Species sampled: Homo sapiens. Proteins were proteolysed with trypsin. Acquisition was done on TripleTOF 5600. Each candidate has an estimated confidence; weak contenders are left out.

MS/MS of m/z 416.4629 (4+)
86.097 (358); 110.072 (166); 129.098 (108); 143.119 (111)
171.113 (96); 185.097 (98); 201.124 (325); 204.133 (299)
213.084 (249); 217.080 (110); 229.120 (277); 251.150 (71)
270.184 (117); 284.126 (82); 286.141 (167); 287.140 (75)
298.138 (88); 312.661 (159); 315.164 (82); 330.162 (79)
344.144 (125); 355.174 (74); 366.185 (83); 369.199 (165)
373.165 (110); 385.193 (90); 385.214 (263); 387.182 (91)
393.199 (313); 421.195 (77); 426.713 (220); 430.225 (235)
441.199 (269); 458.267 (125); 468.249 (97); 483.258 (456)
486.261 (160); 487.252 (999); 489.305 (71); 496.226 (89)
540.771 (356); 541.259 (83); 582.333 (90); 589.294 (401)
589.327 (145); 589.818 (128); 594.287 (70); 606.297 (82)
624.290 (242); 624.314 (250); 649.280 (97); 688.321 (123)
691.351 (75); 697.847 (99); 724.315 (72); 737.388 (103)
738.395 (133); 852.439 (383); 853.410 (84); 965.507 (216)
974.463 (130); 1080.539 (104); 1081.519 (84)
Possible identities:
1. VGIDTPDIDIHGPEGK (0.99)
Explained intensity: 68% | Backbone bonds with an ion: 11 of 15 | From protein: Neuroblast differentiation-associated protein AHNAK (AHNAK, Q09666) | Order not fixed by the main ion series: V1-I3, P13-E14, G15-K16
Peak assignments: y2 (204.133); y4 (430.225); y5 (487.252); y6 (624.314); y6^2 (312.661); y7 (737.388); y7^2 (369.199); y8^2 (426.713); y9 (965.507); y9^2 (483.258); y10 (1080.539); y10^2 (540.771); y11^2 (589.294); y11^3 (393.199); b3 (270.184); b4 (385.214); b5 (486.261); y3-18 (315.164); y6-18 (606.297); y13-18^2 (688.321); b5-18 (468.249); int GI-28 (143.119); int GI (171.113); int ID-28 (201.124); int DT (217.080); int ID (229.120); int IH (251.150); int GPE (284.126); int GID (286.141); int DID (344.144); int PDID (441.199); imm(L/I) (86.097); imm(H) (110.072)